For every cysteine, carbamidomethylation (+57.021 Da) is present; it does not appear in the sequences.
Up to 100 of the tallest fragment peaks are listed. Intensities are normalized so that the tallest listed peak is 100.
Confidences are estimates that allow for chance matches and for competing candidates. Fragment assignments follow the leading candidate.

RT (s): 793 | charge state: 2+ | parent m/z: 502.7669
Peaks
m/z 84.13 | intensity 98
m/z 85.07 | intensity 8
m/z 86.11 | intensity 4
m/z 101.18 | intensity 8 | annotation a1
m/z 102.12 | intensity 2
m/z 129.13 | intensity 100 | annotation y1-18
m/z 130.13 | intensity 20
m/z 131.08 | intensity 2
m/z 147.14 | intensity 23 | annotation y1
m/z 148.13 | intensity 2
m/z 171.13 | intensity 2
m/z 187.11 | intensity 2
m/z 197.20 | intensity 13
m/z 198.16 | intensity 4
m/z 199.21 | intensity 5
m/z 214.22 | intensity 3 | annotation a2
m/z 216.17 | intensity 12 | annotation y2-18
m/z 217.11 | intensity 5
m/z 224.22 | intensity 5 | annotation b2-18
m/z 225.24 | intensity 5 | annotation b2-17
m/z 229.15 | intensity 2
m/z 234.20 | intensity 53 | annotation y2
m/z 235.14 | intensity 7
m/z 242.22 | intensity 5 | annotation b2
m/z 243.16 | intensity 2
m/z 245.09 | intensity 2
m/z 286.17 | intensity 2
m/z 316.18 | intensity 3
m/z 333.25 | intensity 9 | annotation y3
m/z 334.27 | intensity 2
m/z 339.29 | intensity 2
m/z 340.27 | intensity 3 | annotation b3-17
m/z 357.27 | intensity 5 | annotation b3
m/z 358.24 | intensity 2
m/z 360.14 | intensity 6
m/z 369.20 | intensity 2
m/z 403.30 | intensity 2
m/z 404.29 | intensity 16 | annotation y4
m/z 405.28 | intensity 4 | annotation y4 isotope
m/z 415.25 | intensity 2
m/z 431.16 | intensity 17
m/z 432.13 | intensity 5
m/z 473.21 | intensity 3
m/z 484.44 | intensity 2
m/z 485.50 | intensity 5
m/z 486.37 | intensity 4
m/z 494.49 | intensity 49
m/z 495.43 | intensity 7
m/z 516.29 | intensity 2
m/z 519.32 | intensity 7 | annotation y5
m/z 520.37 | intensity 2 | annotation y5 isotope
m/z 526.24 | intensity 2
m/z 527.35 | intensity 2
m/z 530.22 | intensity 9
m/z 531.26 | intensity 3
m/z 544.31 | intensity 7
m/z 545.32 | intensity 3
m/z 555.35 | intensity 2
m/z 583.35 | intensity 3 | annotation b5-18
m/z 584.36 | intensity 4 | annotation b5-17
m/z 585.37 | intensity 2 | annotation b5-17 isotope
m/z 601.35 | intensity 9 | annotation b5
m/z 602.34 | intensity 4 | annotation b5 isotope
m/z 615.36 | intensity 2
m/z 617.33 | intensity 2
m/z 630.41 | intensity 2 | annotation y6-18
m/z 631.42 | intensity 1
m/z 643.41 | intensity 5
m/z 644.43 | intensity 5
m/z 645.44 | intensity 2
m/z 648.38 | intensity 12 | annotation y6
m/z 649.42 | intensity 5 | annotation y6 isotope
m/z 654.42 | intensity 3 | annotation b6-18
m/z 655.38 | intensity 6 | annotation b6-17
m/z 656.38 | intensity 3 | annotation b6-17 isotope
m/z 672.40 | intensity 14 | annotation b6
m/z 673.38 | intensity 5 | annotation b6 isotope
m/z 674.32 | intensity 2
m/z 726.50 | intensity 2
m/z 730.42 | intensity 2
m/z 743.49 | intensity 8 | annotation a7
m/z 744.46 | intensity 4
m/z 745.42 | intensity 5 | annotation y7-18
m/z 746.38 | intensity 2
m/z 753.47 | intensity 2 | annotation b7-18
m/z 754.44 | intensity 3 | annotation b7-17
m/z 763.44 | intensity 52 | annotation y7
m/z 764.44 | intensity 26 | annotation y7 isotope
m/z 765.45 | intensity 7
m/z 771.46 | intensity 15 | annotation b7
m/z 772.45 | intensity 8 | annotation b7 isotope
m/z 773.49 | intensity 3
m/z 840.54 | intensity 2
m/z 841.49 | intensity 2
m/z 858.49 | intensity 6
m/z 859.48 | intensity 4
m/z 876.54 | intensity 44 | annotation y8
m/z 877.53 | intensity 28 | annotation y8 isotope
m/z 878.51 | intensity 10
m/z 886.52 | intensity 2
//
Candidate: KLDEDAVSK
Certainty: confident
Modifications: none | Calculated monoisotopic mass: 1003.5186 Da | Error: +0.7 ppm | Matched intensity: 58% | Protein: Uncharacterized protein (TGME49_258090, S8GBZ2) | Position in protein: 150-158 | Taxon: Toxoplasma gondii | Residues whose order the peaks leave open: none

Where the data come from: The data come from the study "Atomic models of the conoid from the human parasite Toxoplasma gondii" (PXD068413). The biological source of the sample is Toxoplasma gondii. Peptides were produced with trypsin as the protease. Instrument: Orbitrap Eclipse. Fragment masses are of low resolution, good to about 0.5 m/z.